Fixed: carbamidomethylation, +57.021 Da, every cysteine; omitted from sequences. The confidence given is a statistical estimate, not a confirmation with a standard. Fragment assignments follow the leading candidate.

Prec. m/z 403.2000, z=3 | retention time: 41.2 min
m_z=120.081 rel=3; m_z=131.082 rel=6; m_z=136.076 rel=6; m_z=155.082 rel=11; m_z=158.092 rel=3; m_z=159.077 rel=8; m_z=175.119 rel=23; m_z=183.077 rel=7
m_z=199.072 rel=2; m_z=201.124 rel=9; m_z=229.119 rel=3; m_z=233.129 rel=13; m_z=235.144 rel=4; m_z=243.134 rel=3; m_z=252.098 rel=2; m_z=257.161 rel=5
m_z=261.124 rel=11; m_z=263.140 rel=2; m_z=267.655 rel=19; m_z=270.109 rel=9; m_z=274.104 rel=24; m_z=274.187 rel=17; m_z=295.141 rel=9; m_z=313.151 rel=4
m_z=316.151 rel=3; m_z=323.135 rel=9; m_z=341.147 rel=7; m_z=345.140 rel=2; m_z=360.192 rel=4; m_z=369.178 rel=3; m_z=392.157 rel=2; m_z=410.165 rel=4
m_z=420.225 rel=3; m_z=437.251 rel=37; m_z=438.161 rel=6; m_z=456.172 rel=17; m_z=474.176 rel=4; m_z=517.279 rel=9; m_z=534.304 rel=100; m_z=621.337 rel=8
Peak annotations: 534.304 y4 | 437.251 y3 | 274.104 internal SAD | 175.119 y1 | 267.655 y4++ | 274.187 y2 | 456.172 b5-H2O | 233.129 internal PY-CO | 261.124 internal PY | 270.109 b3-H2O | 201.124 internal LS | 517.279 y4-NH3 | 159.077 internal AS | 621.337 y5 | 341.147 b4-H2O | 183.077 b2-H2O | 136.076 immonium Y | 131.082 internal AS-CO | 257.161 y2-NH3 | 235.144 internal YV-CO | 360.192 y10+++ | 158.092 y1-NH3 | 229.119 internal DL | 316.151 internal DLS | 420.225 y3-NH3 | 263.140 internal YV | 345.140 internal ASAD
Putative IDs:
1. EASADLSPYVR [high]
Mods: none
Chemical formula: C52H82N14O19
Matched intensity: 85%
Bond coverage: 6 of 10
Protein match: AP-3 complex subunit beta-1 (AP3B1, O00203)
Species: Homo sapiens
Residues the ladder does not order: A2-L6

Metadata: Species of origin: Homo sapiens. Proteins were cut into peptides with trypsin. MS/MS fragmentation: HCD.